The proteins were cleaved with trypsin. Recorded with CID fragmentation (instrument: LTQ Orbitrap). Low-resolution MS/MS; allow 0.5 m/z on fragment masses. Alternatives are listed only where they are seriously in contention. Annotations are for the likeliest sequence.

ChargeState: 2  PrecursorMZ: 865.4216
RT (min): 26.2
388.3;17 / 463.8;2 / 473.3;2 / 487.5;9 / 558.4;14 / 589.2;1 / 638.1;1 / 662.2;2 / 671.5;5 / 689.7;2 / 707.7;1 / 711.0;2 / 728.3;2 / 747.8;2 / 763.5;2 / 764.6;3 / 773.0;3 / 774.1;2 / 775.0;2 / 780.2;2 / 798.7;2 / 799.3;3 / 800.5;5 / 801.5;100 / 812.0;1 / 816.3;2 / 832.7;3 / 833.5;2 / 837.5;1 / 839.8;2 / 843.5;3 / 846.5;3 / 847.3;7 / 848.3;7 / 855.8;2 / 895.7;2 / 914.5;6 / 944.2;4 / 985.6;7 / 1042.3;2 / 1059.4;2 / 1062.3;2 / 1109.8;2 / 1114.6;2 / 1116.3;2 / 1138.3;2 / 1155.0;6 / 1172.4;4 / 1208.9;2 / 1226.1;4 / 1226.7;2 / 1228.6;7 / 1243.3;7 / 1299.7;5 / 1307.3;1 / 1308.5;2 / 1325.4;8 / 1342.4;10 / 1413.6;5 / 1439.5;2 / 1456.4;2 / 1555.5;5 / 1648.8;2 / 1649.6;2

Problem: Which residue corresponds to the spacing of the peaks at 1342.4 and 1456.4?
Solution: gap=114.0; residue=asparagine (N); residue mass=114.0

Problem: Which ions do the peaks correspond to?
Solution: y3+ +NVR 388.3, y4+ +V 487.5, y5+ +A 558.4, y6+ +L 671.5, y7+ +E 800.5, y8+ +N 914.5, y9+ +A 985.6, y11+ +NE 1228.6, y12+ +A 1299.7, y13+ +N 1413.6, y14++ +M 773.0, b11+ 1172.4, b13+ +AV 1342.4, b14+ +N 1456.4, b7-NH3+ 728.3, b8-NH3+ 799.3, b13-NH3+ 1325.4

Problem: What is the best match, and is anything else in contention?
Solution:
- NAMNANEANELAVNVR 99%

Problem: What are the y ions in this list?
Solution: y3, y4, y5, y6, y7, y8, y9, y11, y12, y13 and y14.

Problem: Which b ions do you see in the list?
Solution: b11, b13 and b14.